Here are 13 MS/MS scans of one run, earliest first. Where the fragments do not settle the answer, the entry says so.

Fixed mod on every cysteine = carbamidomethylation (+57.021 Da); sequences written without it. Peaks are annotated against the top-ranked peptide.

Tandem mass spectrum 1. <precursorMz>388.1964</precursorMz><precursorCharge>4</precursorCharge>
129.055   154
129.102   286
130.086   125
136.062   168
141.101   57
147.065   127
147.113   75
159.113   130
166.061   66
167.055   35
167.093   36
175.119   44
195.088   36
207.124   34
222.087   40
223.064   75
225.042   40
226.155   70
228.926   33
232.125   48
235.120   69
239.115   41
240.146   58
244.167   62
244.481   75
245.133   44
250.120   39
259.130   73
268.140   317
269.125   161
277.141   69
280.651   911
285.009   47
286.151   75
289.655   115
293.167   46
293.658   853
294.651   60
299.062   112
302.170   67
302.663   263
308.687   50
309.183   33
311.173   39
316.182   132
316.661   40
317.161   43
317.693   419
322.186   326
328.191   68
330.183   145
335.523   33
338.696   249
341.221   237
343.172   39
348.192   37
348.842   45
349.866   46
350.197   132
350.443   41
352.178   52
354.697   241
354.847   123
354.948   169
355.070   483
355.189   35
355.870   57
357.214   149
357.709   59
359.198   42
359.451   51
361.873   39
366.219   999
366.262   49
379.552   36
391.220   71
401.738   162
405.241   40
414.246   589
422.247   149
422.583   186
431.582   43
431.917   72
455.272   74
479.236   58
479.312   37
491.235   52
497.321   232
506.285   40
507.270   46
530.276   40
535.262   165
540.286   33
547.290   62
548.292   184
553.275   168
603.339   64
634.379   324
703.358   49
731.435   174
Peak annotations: 147.113 y1, 244.167 y2, 341.221 y3, 497.321 y4, 634.379 y5, 317.693 y5(2+), 731.435 y6, 366.219 y6(2+), 244.481 y6(3+), 401.738 y7(2+), 286.151 b2, 129.102 y1-18, 130.086 y1-17, 226.155 y2-18, 479.312 y4-18, 309.183 y5-17(2+), 357.709 y6-17(2+), 268.140 b2-18, 269.125 b2-17, 553.275 b5-98, 277.141 b5-98(2+), 391.220 int. PHR
Candidates, best first:
1) ERPTS[+79.9663]PAPHRPPK - likely
2) ERPT[+79.9663]SPAPHRPPK - unlikely
Too few site-determining ions to place the modification firmly.
Organism: Homo sapiens

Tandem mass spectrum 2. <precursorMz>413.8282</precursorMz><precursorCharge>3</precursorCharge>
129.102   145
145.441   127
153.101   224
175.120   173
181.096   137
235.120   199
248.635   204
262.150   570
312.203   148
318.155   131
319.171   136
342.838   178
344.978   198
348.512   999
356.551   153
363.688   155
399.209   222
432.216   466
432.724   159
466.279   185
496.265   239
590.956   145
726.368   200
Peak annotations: 175.120 y1, 262.150 y2, 399.209 y3, 496.265 y4, 248.635 y4(2+), 726.368 y6-98, 363.688 y6-98(2+), 432.216 y7-98(2+), 181.096 b2-98, 318.155 b3-98, 235.120 int. PH
Candidates, best first:
1) T[+79.9663]PHT[+79.9663]FPHSR - confident
Elemental formula: C48H72N16O19P2; Backbone bonds with an ion: 4 of 8; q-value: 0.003; Organism: Homo sapiens; Residues whose order the peaks leave open: T1-F5

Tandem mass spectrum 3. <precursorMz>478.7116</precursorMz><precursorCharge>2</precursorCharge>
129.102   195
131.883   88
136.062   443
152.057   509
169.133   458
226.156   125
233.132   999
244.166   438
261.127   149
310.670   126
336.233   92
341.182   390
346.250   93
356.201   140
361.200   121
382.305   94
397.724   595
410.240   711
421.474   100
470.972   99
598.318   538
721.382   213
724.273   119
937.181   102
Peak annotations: 244.166 y2, 261.127 b2, 129.102 y1-18, 226.156 y2-18, 410.240 y4-98, 598.318 y6-98, 356.201 y7-98(2+), 233.132 a2
Candidates, best first:
1) M[+15.9949]ISTPS[+79.9663]PK - probable
2) M[+15.9949]IST[+79.9663]PSPK - unlikely
Too few site-determining ions to place the modification firmly.
Elemental formula: C37H66N9O16PS; Backbone bonds with an ion: 2 of 7; Organism: Homo sapiens; Residues whose order the peaks leave open: M1-I2, S3-S6, P7-K8

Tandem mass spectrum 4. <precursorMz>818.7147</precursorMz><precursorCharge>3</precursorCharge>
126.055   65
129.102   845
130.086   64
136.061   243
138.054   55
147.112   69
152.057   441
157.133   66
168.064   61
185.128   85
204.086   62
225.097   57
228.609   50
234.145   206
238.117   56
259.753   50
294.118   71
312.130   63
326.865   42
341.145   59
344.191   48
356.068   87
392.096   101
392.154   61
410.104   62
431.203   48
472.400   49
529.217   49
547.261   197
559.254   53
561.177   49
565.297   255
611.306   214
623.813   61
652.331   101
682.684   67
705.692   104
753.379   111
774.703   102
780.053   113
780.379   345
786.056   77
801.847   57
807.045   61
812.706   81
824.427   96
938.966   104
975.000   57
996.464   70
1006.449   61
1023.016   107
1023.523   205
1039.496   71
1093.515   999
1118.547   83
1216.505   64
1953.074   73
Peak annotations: 147.112 y1, 234.145 y2, 565.297 y5, 652.331 y6, 753.379 y7, 996.464 y9, 1093.515 y10, 547.261 y10(2+), 611.306 y11(2+), 938.966 y17(2+), 1023.016 y19(2+), 410.104 b3, 129.102 y1-18, 130.086 y1-17, 780.379 y14-18(2+), 225.097 b2-18, 312.130 b3-98, 392.096 b3-18, 561.177 b5-17, 1216.505 b11-17, 786.056 parent-98(3+), 812.706 parent-18(3+), 341.145 int. PNE, 1023.523 y19(2+) 13C
Candidates, best first:
1) QNS[+79.9663]PAGNKENIKPNETSPSFSK - probable
Elemental formula: C100H161N30O40P; Backbone bonds with an ion: 10 of 21; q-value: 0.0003; Organism: Homo sapiens; Residues whose order the peaks leave open: Q1-S3, P4-A5, G6-I11, N14-E15, P18-F20

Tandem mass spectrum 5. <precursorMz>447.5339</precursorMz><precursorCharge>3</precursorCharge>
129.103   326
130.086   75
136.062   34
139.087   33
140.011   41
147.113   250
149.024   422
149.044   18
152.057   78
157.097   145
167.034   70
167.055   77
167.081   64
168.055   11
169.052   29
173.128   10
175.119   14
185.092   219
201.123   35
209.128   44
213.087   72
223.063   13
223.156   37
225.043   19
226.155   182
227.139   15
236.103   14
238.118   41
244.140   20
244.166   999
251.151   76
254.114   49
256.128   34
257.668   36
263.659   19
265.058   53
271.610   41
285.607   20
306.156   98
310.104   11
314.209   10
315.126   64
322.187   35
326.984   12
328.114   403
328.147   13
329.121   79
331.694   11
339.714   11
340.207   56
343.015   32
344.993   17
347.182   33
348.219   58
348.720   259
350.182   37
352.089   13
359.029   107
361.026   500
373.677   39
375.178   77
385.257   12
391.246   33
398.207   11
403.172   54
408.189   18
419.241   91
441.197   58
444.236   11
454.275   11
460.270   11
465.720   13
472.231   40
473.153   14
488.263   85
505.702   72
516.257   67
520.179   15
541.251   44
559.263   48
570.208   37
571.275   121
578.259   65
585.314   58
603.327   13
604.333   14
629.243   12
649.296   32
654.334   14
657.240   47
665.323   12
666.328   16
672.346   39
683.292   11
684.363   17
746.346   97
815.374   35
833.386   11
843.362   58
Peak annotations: 147.113 y1, 244.166 y2, 571.275 y5, 684.363 y6, 265.058 b2, 352.089 b3, 520.179 b5, 657.240 b6, 329.121 b6(2+), 129.103 y1-18, 130.086 y1-17, 226.155 y2-18, 227.139 y2-17, 167.081 b2-98, 254.114 b3-98, 559.263 b6-98, 672.346 b7-98, 140.011 a1, 629.243 a6, 238.118 int. SPA-18, 256.128 int. SPA, 306.156 int. PAH, 322.187 int. AHL, 328.114 int. PDD, 419.241 int. PAHL, 441.197 int. LPDD, 603.327 int. PSPAHL
Candidates, best first:
1) S[+79.9663]PSPAHLPDDPK - likely
2) SPS[+79.9663]PAHLPDDPK - unlikely
Too few site-determining ions to place the modification firmly.
Organism: Homo sapiens

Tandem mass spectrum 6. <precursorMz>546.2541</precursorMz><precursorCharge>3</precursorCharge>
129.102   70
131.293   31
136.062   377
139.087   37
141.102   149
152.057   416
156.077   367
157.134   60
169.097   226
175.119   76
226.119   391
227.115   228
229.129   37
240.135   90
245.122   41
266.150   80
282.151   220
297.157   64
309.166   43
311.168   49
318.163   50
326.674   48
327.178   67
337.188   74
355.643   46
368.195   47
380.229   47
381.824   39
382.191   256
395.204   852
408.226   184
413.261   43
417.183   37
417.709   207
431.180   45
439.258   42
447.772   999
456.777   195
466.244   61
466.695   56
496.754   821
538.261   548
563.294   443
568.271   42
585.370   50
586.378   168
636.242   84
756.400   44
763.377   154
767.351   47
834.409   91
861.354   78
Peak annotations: 169.097 b2, 240.135 b3, 297.157 b4, 129.102 y1-18, 834.409 b9-18, 141.102 a2
Candidates, best first:
1) APAGPSLEETSVSS[+79.9663]PK - unlikely
2) APAGPSLEET[+79.9663]SVSSPK - unlikely
3) APAGPS[+79.9663]LEETSVSSPK - unlikely
4) APAGPSLEETSVS[+79.9663]SPK - unlikely
Too few site-determining ions to place the modification firmly.

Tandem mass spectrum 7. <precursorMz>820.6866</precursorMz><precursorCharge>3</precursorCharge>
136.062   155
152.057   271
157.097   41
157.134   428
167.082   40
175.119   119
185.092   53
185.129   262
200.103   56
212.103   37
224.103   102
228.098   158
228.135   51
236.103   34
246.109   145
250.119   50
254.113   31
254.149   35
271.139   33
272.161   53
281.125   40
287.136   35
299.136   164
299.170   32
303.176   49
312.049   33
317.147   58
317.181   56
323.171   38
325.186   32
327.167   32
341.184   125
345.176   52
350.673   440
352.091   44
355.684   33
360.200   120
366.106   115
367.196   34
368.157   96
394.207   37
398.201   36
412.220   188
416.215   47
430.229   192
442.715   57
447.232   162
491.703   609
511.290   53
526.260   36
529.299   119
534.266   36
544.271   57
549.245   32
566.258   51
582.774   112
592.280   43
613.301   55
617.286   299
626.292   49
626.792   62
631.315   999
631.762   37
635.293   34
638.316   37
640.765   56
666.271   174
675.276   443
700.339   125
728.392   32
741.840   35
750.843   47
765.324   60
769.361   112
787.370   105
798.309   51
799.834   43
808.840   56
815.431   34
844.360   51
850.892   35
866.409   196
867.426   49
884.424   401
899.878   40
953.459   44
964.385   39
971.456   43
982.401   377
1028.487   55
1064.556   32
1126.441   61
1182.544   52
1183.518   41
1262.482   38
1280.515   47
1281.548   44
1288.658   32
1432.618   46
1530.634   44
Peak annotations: 175.119 y1, 303.176 y2, 360.200 y3, 447.232 y4, 534.266 y5, 631.315 y6, 798.309 y7, 982.401 y9, 491.703 y9(2+), 1126.441 y11, 1280.515 y13, 640.765 y13(2+), 185.129 b2, 272.161 b3, 430.229 b5, 529.299 b6, 728.392 b8, 815.431 b9, 613.301 y6-18, 700.339 y7-98, 350.673 y7-98(2+), 787.370 y8-98, 884.424 y9-98, 964.385 y9-18, 442.715 y9-98(2+), 971.456 y10-98, 1028.487 y11-98, 1182.544 y13-98, 631.762 y13-18(2+), 675.276 y14-98(2+), 254.149 b3-18, 341.184 b4-18, 412.220 b5-18, 511.290 b6-18, 157.134 a2, 157.097 int. SP-28, 167.082 int. SP-18, 185.092 int. SP, 200.103 int. QA, 212.103 int. PGG, 228.098 int. SSA-18, 228.135 int. VQ, 246.109 int. SSA, 287.136 int. QAS, 299.136 int. PGGS, 299.170 int. AVQ, 345.176 int. SSAV, 352.091 int. PSS[+79.9663], 366.106 int. PTS[+79.9663]
Candidates, best first:
1) ALSSAVQASPTS[+79.9663]PGGSPSS[+79.9663]PSSGQR - likely
2) ALSSAVQAS[+79.9663]PTSPGGSPSS[+79.9663]PSSGQR - unlikely
3) ALSSAVQASPT[+79.9663]SPGGSPSS[+79.9663]PSSGQR - unlikely
Too few site-determining ions to place the modification firmly.
Organism: Homo sapiens

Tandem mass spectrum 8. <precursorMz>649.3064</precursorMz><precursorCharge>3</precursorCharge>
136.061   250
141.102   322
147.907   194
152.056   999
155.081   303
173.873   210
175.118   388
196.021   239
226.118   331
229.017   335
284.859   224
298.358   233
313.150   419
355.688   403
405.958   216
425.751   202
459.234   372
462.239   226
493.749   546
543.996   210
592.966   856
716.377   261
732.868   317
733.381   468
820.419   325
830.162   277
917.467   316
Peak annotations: 175.118 y1, 733.381 y6, 820.419 y7, 917.467 y8, 459.234 y8(2+), 226.118 b3, 493.749 y9-98(2+), 732.868 y14-98(2+), 141.102 a2, 313.150 int. PGAS
Candidates, best first:
1) APGASPGNPLS[+79.9663]PSLSDKDR - probable
Elemental formula: C78H129N24O32P; Backbone bonds with an ion: 5 of 18; Organism: Homo sapiens; Residues whose order the peaks leave open: A1-G3, A4-S11, L14-D18

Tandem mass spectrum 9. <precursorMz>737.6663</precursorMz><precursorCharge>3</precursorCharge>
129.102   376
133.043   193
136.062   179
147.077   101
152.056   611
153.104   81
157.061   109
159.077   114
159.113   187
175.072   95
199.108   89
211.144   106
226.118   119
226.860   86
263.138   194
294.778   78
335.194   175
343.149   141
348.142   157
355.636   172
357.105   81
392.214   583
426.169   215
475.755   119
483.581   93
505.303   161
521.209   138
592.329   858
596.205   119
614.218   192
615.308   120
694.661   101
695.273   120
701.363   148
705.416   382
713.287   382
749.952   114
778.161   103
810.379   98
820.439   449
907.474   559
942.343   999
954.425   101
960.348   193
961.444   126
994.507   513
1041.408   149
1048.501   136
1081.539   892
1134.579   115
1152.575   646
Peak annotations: 335.194 y3, 392.214 y4, 505.303 y5, 592.329 y6, 705.416 y7, 820.439 y8, 907.474 y9, 994.507 y10, 1081.539 y11, 1152.575 y12, 614.218 b6, 713.287 b7, 960.348 b9, 129.102 y1-18, 596.205 b6-18, 615.308 b7-98, 695.273 b7-18, 348.142 b7-18(2+), 942.343 b9-18, 961.444 b10-98, 1041.408 b10-18, 521.209 b10-18(2+), 147.077 int. SS-28, 157.061 int. SS-18, 159.077 int. AS, 175.072 int. SS, 133.043 imm(C(cam))
Candidates, best first:
1) KGS[+79.9663]SSSVCSVASSSDISLGSTK - possible
2) KGSS[+79.9663]SSVCSVASSSDISLGSTK - possible
3) KGSSS[+79.9663]SVCSVASSSDISLGSTK - unlikely
Too few site-determining ions to place the modification firmly.
Organism: Homo sapiens

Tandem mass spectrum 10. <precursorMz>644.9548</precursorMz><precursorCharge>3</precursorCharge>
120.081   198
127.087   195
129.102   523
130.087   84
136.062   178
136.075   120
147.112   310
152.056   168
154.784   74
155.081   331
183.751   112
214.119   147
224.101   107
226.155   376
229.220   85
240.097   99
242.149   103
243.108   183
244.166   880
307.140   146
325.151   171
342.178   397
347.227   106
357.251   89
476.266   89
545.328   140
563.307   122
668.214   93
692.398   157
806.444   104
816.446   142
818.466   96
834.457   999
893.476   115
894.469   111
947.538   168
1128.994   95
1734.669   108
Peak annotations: 147.112 y1, 244.166 y2, 357.251 y3, 545.328 y5, 692.398 y6, 806.444 y7, 893.476 y8, 155.081 b2, 129.102 y1-18, 130.087 y1-17, 226.155 y2-18, 224.101 b3-18, 325.151 b4-98, 127.087 a2, 214.119 a3, 120.081 imm(F)
Candidates, best first:
1) GPST[+79.9663]PKS[+79.9663]PGASNFSTLPK - possible
2) GPS[+79.9663]TPKS[+79.9663]PGASNFSTLPK - possible
Too few site-determining ions to place the modification firmly.
Organism: Homo sapiens

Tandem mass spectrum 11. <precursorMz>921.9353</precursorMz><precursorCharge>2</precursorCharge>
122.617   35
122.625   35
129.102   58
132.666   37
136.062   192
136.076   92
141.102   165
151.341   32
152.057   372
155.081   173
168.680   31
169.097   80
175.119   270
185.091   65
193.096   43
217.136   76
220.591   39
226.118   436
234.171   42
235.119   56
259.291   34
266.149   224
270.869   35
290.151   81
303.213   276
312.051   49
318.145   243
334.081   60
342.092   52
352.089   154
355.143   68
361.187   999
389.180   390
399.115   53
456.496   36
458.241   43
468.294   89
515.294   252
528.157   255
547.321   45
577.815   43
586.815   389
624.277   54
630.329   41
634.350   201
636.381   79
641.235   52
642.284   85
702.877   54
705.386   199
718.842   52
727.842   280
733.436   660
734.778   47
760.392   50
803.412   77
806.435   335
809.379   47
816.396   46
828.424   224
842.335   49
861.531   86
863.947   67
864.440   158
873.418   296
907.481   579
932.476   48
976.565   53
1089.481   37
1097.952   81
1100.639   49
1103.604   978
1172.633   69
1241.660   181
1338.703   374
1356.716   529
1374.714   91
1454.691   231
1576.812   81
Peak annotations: 175.119 y1, 547.321 y5, 634.350 y6, 705.386 y7, 806.435 y8, 907.481 y9, 1103.604 y11, 1454.691 y14, 727.842 y14(2+), 809.379 y15(2+), 169.097 b2, 226.118 b3, 389.180 b4, 1172.633 y12-98, 586.815 y12-98(2+), 630.329 y13-98(2+), 1356.716 y14-98, 718.842 y14-18(2+), 760.392 y15-98(2+), 642.284 b7-98, 141.102 a2, 361.187 a4, 155.081 int. PG, 185.091 int. PS, 318.145 int. PGY, 334.081 int. PSS[+79.9663]-18, 352.089 int. PSS[+79.9663], 136.076 imm(Y)
Candidates, best first:
1) APGYPSS[+79.9663]PVTTASGTTLR - confident
Elemental formula: C76H124N21O30P; Backbone bonds with an ion: 10 of 17; Organism: Homo sapiens; Residues whose order the peaks leave open: A1-P2, P5-S7, P8-V9, G14-L17

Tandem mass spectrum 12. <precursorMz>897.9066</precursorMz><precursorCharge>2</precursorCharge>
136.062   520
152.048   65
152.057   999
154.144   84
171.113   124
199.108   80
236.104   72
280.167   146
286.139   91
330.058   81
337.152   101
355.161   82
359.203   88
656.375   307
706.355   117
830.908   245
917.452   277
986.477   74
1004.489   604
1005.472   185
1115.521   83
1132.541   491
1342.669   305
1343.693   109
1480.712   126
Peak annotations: 359.203 y3, 656.375 y6, 917.452 y8, 1004.489 y9, 1132.541 y10, 1342.669 y12, 199.108 b2, 286.139 b3, 986.477 y9-18, 1115.521 y10-17, 706.355 y13-98(2+), 355.161 b4-98, 171.113 a2
Candidates, best first:
1) TPSS[+79.9663]PLQSCTPSLSPR - confident
Elemental formula: C71H120N21O29PS; Backbone bonds with an ion: 8 of 15; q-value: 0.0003; Organism: Homo sapiens; Residues whose order the peaks leave open: T1-P2, P5-L6, C9-T10, P11-L13, S14-R16

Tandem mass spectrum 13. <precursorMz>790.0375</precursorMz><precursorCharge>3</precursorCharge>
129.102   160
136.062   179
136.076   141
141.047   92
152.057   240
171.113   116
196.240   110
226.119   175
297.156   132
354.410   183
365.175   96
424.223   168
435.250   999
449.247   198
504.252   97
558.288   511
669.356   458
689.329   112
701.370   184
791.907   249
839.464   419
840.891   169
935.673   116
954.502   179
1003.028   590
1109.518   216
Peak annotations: 558.288 y5, 839.464 y8, 226.119 b3, 297.156 b4, 129.102 y1-18
Candidates, best first:
1) GPAAPLT[+79.9663]PGPQS[+79.9663]PPTPLAPGQEK - unlikely
2) GPAAPLT[+79.9663]PGPQSPPT[+79.9663]PLAPGQEK - unlikely
3) GPAAPLTPGPQS[+79.9663]PPT[+79.9663]PLAPGQEK - unlikely
Too few site-determining ions to place the modification firmly.

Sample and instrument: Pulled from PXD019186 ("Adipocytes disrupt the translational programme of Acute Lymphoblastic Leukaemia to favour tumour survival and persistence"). The biological source of the sample is Homo sapiens. Experimental condition: strain: Nalm-6; material: leukaemia cells isolated from co-culture; health: acute lymphoblastic leukaemia; medium: RPMI 1640 with 10% FBS; extract: phosphopeptides (TiO2 enrichment). Protease for the digest: trypsin. For these measurements the instrument was Q Exactive and fragmentation was done by HCD.